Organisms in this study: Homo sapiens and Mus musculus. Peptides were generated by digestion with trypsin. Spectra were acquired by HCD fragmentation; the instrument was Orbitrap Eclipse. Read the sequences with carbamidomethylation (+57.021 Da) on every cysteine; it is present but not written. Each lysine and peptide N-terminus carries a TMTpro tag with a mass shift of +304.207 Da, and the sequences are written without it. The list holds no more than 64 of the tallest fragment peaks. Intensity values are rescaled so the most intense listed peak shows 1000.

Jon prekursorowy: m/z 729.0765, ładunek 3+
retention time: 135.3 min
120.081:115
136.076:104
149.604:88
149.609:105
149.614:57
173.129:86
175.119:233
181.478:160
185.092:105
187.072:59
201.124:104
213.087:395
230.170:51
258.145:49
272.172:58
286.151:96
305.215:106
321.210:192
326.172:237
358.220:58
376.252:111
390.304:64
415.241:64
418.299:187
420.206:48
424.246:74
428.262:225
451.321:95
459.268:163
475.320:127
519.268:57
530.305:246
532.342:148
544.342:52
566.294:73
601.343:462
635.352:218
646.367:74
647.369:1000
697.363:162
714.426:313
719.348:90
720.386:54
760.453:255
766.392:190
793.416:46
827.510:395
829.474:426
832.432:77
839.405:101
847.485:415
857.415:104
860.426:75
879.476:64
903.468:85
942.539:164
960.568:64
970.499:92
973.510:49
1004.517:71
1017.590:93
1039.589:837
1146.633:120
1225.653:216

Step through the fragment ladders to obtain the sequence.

The precursor is at m/z 729.0765, its charge is 3+, and its neutral mass is 2184.208 Da.

y ladder from the C-terminus, baseline water + proton = 19.018:
y1 175.119: +156.101 = R
y? 459.268: +284.149 = a gap (could be Q + R, in either order)
y? 530.305: +71.037 = A
y? 601.343: +71.038 = A
y? 714.426: +113.083 = L/I
y? 827.510: +113.084 = L/I
y? 942.539: +115.029 = D
y? 1039.589: +97.050 = P
y? 1225.653: +186.064 = a gap (could be W, or A + D, or E + G, in either order)
Remaining mass between the last y ion and MH+: 959.56 = a stretch of undetermined residues

Start at 1.007 (a proton) and follow the b series from the N-terminus:
b1 418.299: +417.292 = L/I with the terminal +304.21
b2 532.342: +114.043 = N
b3 647.369: +115.027 = D
b4 760.453: +113.084 = L/I
b5 847.485: +87.032 = S
b6 960.568: +113.083 = L/I
b7 1017.590: +57.022 = G
b8 1146.633: +129.043 = E

What the steps support is LNDLSLGEPDLLAA(284.149 Da)R; they leave the rest open. L = Leu or Ile.

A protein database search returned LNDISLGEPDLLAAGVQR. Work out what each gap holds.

GVQ weighs 284.148, for the gap of 284.149.
Calculated mass 2184.207 Da; observed 2184.208 Da.

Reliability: 0.99
Matched peaks: 173.129 = int IS-CO | 175.119 = y_1 | 185.092 = int PD-CO | 187.072 = int GE | 201.124 = int IS | 213.087 = int PD | 258.145 = int SLG | 286.151 = y_2-NH3 | 305.215 = intact tag | 326.172 = int PDL | 390.304 = a_1 | 418.299 = b_1 | 459.268 = y_4 | 530.305 = y_5 | 532.342 = b_2 | 601.343 = y_6 | 647.369 = b_3 | 714.426 = y_7 | 760.453 = b_4 | 827.510 = y_8 | 829.474 = b_5-H2O | 847.485 = b_5 | 942.539 = y_9 | 960.568 = b_6 | 1017.590 = b_7 | 1039.589 = y_10 | 1146.633 = b_8 | 1225.653 = y_12